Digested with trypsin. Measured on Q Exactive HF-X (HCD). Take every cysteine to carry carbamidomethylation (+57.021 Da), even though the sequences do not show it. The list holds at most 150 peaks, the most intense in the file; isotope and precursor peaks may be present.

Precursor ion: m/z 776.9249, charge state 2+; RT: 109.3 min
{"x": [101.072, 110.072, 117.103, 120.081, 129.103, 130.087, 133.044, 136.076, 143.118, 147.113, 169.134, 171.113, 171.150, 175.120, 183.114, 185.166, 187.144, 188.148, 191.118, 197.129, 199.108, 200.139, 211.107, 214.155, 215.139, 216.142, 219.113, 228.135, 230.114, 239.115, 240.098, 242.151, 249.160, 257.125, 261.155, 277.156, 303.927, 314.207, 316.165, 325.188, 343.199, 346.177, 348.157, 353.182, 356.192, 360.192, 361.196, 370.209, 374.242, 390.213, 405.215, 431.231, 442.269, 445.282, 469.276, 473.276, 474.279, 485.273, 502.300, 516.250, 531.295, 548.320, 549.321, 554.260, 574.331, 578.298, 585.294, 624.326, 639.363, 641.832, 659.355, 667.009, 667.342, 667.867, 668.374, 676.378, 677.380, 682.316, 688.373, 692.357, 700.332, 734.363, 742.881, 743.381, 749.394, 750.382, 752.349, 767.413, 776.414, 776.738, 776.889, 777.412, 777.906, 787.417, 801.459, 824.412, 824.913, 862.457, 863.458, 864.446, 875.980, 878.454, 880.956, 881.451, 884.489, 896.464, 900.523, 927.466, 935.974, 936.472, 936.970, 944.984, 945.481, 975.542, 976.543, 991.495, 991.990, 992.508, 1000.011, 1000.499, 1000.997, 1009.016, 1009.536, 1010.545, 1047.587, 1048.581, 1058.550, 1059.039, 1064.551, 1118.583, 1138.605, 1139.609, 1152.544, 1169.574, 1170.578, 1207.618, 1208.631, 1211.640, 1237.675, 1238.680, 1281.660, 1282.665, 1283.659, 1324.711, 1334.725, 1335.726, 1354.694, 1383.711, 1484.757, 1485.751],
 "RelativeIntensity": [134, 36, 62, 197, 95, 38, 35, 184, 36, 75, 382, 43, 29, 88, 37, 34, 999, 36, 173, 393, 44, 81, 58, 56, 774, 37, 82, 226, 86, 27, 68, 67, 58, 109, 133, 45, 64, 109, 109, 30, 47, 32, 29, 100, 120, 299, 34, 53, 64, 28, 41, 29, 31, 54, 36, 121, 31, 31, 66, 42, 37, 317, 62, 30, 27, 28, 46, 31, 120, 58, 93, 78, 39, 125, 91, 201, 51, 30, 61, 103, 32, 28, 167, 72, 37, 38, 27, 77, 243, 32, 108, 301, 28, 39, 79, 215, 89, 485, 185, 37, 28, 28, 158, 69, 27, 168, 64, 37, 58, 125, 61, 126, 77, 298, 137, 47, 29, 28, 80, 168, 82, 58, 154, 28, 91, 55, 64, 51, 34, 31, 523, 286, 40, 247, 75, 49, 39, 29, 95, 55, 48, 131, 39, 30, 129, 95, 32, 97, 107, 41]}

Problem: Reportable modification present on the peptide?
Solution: No, none.

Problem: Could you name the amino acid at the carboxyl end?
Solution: Arginine, symbol R.

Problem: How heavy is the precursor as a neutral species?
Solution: The calculation (m/z − 1.00728) × 2 returns 1551.835 Da.

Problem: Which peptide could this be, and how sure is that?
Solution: AFPVYLWQPYLR
How sure: good, 90%
Alternatives: none

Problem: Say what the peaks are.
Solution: 101.072 is immonium Q, 120.081 is immonium F, 136.076 is immonium Y, 175.120 is y1, 191.118 is a2, 219.113 is b2, 316.165 is b3, 360.192 is int PVY, 361.196 is int PVY 13C, 473.276 is int PVYL, 474.279 is int PVYL 13C, 531.295 is y4-NH3, 548.320 is y4, 549.321 is y4 13C, 578.298 is b5, 659.355 is y5-NH3, 667.867 is y10^2, 668.374 is y10^2 13C, 676.378 is y5, 677.380 is y5 13C, 787.417 is int PVYLWQ, 862.457 is y6, 863.458 is y6 13C, 975.542 is y7, 976.543 is y7 13C, 1138.605 is y8, 1139.609 is y8 13C, 1237.675 is y9, 1238.680 is y9 13C, 1334.725 is y10, 1335.726 is y10 13C

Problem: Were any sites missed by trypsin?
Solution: Zero missed sites.

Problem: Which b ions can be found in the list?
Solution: b2, b3 and b5.

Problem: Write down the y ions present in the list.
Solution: y1, y4, y5, y6, y7, y8, y9 and y10.